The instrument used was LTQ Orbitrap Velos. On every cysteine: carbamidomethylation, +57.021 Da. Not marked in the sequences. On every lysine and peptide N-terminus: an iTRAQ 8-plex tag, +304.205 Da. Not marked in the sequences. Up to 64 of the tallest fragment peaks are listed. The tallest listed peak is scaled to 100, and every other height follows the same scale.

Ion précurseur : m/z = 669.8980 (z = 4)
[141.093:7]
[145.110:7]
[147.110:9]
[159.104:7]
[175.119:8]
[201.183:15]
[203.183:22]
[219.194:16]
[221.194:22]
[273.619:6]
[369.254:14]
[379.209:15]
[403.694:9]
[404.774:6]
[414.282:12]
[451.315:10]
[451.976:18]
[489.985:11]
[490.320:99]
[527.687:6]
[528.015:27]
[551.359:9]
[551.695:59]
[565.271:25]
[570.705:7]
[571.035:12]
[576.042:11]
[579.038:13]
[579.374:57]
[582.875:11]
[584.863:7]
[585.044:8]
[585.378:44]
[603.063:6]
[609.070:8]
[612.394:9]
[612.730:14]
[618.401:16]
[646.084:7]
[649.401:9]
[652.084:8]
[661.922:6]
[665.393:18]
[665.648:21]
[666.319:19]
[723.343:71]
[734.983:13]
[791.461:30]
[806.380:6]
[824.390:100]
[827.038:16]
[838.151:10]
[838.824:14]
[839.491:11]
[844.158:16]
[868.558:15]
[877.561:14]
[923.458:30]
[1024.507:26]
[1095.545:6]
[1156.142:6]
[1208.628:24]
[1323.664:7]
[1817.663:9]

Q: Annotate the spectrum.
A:
  175.119 y1
  369.254 b1++
  379.209 y3
  403.694 y8-H2O++
  404.774 b2++
  414.282 b3+++
  451.976 b4+++
  490.320 b5+++
  528.015 b6+++
  551.695 b7+++
  565.271 y5
  585.378 b8+++
  618.401 b9+++
  652.084 b10+++
  665.393 precursor-H2O++++
  665.648 precursor-NH3++++
  666.319 y6
  723.343 y7
  734.983 b5++
  806.380 y8-H2O
  824.390 y8
  827.038 b7++
  868.558 b8-H2O++
  877.561 b8++
  923.458 y9
  1024.507 y10
  1095.545 y11
  1208.628 y12
  1323.664 y13

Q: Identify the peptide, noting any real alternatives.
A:
  KAKLDLATVTGTGEFGR (confidence 0.99)

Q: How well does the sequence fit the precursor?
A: Since the calculated m/z is 669.9007, the error works out to -4.1 ppm.

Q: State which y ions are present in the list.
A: y1, y3, y5, y6, y7, y8, y9, y10, y11, y12 and y13.

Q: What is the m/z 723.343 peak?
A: Ion y7 is the peak at m/z 723.343: the last 7 residues (GTGEFGR), charge 1+.

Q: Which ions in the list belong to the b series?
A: b1, b2, b3, b4, b5, b6, b7, b8, b9 and b10.